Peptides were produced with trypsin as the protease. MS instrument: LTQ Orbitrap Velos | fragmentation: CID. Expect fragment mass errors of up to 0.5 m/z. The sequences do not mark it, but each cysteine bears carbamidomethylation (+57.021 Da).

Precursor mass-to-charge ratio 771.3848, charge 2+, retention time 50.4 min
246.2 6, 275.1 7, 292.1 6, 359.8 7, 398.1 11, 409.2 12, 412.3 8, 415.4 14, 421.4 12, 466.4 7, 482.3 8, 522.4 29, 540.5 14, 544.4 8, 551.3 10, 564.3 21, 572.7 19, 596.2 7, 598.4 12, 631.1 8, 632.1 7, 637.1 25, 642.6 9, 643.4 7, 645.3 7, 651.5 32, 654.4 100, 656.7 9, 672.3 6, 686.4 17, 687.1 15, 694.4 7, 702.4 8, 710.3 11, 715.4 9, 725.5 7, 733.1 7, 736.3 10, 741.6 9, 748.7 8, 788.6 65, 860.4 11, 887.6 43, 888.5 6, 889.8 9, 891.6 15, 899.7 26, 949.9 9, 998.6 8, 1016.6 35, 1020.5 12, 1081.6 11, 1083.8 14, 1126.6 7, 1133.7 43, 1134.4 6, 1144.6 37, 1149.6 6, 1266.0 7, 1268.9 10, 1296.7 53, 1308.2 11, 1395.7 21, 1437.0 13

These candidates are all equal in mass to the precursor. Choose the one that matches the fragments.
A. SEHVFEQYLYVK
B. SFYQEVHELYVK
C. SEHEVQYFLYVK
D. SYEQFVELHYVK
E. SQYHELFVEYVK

Option: B; peptide: SFYQEVHELYVK. Number of matched b and y ions: 7 for A, 17 for B, 8 for C, 7 for D and 7 for E.

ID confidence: 0.99
Explained peaks:
y2	246.2
y4	522.4
y5	651.5
y6	788.6
y7	887.6
y8	1016.6
y9	1144.6
y10++	654.4
b3	398.1
b8	1020.5
b9	1133.7
b10	1296.7
b11	1395.7
y8-H2O	998.6
y9-H2O	1126.6
b6-H2O	736.3
y7 isotope	888.5